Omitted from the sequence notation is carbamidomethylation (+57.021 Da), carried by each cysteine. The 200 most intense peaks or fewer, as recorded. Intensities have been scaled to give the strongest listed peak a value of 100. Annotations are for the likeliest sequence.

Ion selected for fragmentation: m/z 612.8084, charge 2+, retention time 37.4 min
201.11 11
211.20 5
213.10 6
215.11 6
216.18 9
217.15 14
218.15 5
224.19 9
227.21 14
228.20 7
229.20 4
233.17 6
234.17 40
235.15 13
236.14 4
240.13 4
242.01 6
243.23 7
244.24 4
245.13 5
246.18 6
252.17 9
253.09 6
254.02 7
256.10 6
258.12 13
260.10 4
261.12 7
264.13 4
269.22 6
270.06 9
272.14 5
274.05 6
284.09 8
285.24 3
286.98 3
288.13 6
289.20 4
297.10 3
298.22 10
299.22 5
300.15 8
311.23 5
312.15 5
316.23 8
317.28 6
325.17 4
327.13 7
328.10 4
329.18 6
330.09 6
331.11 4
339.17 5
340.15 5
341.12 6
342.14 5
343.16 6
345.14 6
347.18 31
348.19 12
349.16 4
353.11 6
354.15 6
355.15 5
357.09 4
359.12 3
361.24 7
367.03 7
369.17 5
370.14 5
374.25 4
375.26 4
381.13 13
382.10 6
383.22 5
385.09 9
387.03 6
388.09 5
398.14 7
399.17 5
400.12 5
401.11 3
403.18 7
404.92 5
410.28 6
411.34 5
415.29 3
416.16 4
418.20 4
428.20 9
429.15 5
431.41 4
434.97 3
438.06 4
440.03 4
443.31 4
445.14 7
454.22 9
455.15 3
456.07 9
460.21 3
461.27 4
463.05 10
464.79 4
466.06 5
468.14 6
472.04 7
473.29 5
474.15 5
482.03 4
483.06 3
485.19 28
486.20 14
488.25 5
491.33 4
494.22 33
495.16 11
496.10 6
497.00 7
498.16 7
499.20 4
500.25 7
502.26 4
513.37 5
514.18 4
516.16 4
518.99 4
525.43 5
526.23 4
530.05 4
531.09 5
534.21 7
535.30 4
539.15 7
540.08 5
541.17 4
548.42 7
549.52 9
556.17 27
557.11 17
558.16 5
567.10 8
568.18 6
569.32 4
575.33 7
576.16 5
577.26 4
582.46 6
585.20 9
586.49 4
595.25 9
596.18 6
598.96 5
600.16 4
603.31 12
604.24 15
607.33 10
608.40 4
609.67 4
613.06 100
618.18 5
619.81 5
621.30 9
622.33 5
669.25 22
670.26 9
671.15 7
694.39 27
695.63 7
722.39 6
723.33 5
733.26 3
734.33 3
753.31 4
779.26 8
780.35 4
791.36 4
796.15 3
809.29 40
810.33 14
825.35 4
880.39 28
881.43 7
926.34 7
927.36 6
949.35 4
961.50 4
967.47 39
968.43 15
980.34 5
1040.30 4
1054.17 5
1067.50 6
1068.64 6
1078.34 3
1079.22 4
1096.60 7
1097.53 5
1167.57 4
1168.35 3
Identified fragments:
m/z 234.17: y(2) +SK
m/z 347.18: y(3) +L
m/z 494.22: y(4) +F
m/z 607.33: y(5) +L
m/z 694.39: y(6) +S
m/z 809.29: y(7) +D
m/z 880.39: y(8) +A
m/z 967.47: y(9) +S
m/z 1096.60: y(10) +E
m/z 1167.57: y(11) +A
m/z 258.12: b(3) +GAE
m/z 345.14: b(4) +S
m/z 416.16: b(5) +A
m/z 531.09: b(6) +D
m/z 618.18: b(7) +S
m/z 327.13: b(4)-H2O
m/z 398.14: b(5)-H2O
m/z 604.24: prec-H2O++
m/z 495.16: y(4) isotope
m/z 608.40: y(5) isotope
m/z 810.33: y(7) isotope
m/z 881.43: y(8) isotope
m/z 968.43: y(9) isotope
m/z 1097.53: y(10) isotope
Proposed sequence: GAESADSLFLSK, 99%
PTMs: none
Calculated monoisotopic mass: 1223.6034 Da
Mass error: -0.9 ppm
Bond coverage: 10 of 11
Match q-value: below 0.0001
Taxon: Bacillus subtilis
Precursor neutral mass: 1223.602 Da

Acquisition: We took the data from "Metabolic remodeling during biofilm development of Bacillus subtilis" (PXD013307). Material from Bacillus subtilis subsp. subtilis NCIB 3610 = ATCC 6051 = DSM 10 was analysed. Conditions of this sample: strain: NCIB 3610; material: pellicle biofilm cells; time: 28 h. Peptides were produced with trypsin as the protease. Ions fragmented via HCD. Fragment tolerance: 0.5 m/z.